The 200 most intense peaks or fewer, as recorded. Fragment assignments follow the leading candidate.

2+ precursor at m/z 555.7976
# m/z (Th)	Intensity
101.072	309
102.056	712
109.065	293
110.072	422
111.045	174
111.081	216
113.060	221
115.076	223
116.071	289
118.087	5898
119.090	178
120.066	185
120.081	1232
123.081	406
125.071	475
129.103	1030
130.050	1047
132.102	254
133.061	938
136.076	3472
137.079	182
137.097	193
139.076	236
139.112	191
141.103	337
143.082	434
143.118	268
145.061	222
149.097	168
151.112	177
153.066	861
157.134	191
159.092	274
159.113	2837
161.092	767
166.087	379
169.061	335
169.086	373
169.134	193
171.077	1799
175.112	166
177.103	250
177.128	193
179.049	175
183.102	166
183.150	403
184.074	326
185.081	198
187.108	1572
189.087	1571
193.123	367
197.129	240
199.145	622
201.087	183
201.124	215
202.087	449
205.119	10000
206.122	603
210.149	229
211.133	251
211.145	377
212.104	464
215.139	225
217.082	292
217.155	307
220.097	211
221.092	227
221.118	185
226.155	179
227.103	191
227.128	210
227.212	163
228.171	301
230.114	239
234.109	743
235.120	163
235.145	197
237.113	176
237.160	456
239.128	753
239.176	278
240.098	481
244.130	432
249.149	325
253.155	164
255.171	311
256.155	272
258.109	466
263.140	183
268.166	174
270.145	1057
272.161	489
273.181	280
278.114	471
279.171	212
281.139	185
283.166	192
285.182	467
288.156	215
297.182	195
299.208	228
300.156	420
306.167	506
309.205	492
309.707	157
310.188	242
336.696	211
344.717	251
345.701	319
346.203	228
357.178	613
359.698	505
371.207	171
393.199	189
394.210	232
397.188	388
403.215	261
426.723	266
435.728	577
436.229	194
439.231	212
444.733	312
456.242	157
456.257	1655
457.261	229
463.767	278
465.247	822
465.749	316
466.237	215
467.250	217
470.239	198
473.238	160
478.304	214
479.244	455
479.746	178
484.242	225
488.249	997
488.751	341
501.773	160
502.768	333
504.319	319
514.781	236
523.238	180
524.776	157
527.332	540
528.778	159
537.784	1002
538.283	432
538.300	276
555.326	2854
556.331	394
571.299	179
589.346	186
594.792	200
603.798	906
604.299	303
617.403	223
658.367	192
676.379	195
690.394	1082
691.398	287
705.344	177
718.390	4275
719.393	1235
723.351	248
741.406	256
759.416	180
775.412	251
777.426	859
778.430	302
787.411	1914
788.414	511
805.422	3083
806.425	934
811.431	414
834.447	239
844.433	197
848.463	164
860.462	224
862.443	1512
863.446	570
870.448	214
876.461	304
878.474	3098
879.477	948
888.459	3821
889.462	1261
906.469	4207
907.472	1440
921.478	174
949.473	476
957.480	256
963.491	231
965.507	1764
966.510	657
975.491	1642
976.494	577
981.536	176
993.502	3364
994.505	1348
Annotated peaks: 118.087 [y1+] | 205.119 [y2+] | 306.167 [y3+] | 393.199 [y4+] | 811.431 [y7+] | 981.536 [y9+] | 130.050 [b1+] | 300.156 [b3+] | 456.257 [b4+] | 718.390 [b6+] | 359.698 [b6++] | 805.422 [b7+] | 403.215 [b7++] | 906.469 [b8+] | 993.502 [b9+] | 187.108 [y2-H2O+] | 288.156 [y3-H2O+] | 169.061 [b2-H2O+] | 439.231 [b4-NH3+] | 538.300 [b5-NH3+] | 787.411 [b7-H2O+] | 394.210 [b7-H2O++] | 888.459 [b8-H2O+] | 444.733 [b8-H2O++] | 975.491 [b9-H2O+] | 488.249 [b9-H2O++] | 102.056 [a1+] | 272.161 [a3+] | 690.394 [a6+] | 777.426 [a7+] | 878.474 [a8+] | 965.507 [a9+] | 161.092 [int ST-CO] | 171.077 [int ST-H2O] | 189.087 [int ST] | 235.145 [int VY-CO] | 263.140 [int VY] | 136.076 [immonium Y] | 119.090 [y1+ M+1] | 137.079 [immonium Y M+1] | 206.122 [y2+ M+1] | 457.261 [b4+ M+1] | 488.751 [b9-H2O++ M+1] | 691.398 [a6+ M+1] | 719.393 [b6+ M+1] | 778.430 [a7+ M+1] | 788.414 [b7-H2O+ M+1] | 806.425 [b7+ M+1] | 879.477 [a8+ M+1] | 889.462 [b8-H2O+ M+1] | 907.472 [b8+ M+1] | 966.510 [a9+ M+1] | 976.494 [b9-H2O+ M+1] | 994.505 [b9+ M+1]
Assignment: (+42.01)-SGLRVYSTSV, probability 99%
Modified residues: acetylation on the N-terminus | Formula: C48H79N13O17 | Theoretical neutral mass: 1109.5717 Da | Error: +8.1 ppm | Explained intensity: 59% | Cleavages seen: 7 of 9 | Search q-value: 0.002 | Protein match: SH3 domain-binding glutamic acid-rich-like protein 3 (Sh3bgrl3, Q91VW3) | Location: 2-11

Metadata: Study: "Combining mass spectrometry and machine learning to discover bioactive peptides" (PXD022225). Material from Mus musculus was analysed. The sample: material: brain; strain: C57BL/KS; genotype: Lepr db/+; health: lean control; time: age 15 weeks. There was no protease digestion in this experiment. Fragmentation technique: HCD.